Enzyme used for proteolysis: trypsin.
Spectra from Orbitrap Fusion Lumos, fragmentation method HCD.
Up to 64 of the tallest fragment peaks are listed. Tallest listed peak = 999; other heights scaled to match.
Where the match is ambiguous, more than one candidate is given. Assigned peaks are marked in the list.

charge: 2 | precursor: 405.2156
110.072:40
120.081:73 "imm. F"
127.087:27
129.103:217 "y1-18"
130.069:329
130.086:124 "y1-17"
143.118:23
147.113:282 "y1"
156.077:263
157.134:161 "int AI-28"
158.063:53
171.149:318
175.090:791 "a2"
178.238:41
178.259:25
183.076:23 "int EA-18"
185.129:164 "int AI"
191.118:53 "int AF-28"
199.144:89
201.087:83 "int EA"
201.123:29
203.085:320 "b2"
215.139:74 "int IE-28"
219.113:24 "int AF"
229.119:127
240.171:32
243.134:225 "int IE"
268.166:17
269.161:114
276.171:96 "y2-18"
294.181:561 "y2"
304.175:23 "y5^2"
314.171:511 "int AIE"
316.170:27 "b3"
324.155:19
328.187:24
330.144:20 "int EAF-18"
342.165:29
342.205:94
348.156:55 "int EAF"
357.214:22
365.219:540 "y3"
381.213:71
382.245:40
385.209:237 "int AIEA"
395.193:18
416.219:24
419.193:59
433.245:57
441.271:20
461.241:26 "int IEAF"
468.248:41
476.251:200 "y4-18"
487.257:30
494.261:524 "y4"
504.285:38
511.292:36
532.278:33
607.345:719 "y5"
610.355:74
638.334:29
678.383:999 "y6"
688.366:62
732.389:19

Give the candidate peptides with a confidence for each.
MAIEAFK
Certainty: almost certain, 99%

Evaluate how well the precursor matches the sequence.
By calculation the m/z is 405.2149, which means an error of +1.6 ppm.

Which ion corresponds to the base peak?
The peak at m/z 678.383 is y6: the last 6 residues (AIEAFK), charge 1+.

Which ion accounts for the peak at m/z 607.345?
m/z 607.345 is assigned as y5, that is, the last 5 residues (IEAFK), charge 1+.

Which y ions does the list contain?
y1, y2, y3, y4, y5 and y6.